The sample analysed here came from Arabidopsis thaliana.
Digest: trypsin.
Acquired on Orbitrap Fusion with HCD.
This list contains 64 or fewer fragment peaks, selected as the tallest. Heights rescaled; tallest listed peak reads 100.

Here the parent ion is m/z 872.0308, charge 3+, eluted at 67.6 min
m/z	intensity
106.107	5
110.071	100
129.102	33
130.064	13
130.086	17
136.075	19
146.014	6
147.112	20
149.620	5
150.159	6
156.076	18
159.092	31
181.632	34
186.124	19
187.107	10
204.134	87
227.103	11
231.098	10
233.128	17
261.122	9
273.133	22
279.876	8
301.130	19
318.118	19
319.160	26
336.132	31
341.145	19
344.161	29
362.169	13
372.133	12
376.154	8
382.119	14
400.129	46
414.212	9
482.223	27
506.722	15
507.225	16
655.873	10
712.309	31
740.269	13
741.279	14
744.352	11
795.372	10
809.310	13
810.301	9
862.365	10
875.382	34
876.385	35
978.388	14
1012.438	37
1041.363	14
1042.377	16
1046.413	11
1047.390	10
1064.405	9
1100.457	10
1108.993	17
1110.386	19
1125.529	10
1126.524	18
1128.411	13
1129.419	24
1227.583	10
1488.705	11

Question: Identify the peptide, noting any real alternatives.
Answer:
1. M[Oxidation]DHPENWDSPYTLHYTEYDGK (confidence 0.99)

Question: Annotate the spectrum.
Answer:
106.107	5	none
110.071	100	imm. H
129.102	33	y1-H2O+
130.064	13	none
130.086	17	y1-NH3+
136.075	19	imm. Y
146.014	6	none
147.112	20	y1+
149.620	5	none
150.159	6	none
156.076	18	none
159.092	31	imm. W
181.632	34	none
186.124	19	y2-H2O+
187.107	10	y2-NH3+
204.134	87	y2+
227.103	11	internal PE
231.098	10	internal TE
233.128	17	internal PY-CO
261.122	9	internal PY
273.133	22	internal NW-CO
279.876	8	none
301.130	19	internal NW
318.118	19	none
319.160	26	y3+
336.132	31	b3-CH4SO+
341.145	19	internal PEN
344.161	29	internal PYT-H2O
362.169	13	internal PYT
372.133	12	a3+
376.154	8	none
382.119	14	b3-H2O+
400.129	46	b3+
414.212	9	internal LHY
482.223	27	y4+
506.722	15	y8++
507.225	16	y8++ M+1
655.873	10	none
712.309	31	y6+
740.269	13	b6+
741.279	14	none
744.352	11	none
795.372	10	none
809.310	13	none
810.301	9	none
862.365	10	none
875.382	34	y7+
876.385	35	y7+ M+1
978.388	14	none
1012.438	37	y8+
1041.363	14	b8+
1042.377	16	none
1046.413	11	none
1047.390	10	none
1064.405	9	b9-CH4SO+
1100.457	10	none
1108.993	17	none
1110.386	19	b9-H2O+
1125.529	10	y9+
1126.524	18	none
1128.411	13	b9+
1129.419	24	none
1227.583	10	none
1488.705	11	none

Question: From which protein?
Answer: Geranylgeranyl diphosphate reductase, chloroplastic (CHLP, Q9CA67), residues 173 to 193.